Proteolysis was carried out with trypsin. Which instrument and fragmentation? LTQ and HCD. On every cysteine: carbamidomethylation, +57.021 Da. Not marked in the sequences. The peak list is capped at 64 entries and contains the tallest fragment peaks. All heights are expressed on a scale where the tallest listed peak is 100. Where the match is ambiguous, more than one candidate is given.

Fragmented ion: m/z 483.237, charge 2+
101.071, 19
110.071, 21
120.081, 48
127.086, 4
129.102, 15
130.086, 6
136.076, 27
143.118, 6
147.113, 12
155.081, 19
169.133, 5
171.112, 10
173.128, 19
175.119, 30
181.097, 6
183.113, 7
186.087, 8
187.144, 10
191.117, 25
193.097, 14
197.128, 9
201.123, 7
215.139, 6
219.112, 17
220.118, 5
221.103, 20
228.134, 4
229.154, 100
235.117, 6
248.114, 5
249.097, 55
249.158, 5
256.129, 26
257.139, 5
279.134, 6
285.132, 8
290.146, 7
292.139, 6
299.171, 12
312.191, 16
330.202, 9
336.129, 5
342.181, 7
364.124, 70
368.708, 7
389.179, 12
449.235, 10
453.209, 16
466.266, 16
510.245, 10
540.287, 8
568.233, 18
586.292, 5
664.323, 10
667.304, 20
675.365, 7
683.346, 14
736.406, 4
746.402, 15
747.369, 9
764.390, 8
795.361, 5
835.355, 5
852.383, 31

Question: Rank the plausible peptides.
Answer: IGQVDYDR
Probability correct: 0.99

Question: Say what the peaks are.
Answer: 101.071 (Imm-Q), 136.076 (Imm-Y), 143.118 (a2), 171.112 (b2), 175.119 (y1), 290.146 (y2), 299.171 (b3), 389.179 (y6-H2O²⁺), 453.209 (y3), 568.233 (y4), 667.304 (y5), 795.361 (y6), 835.355 (y7-NH3), 852.383 (y7)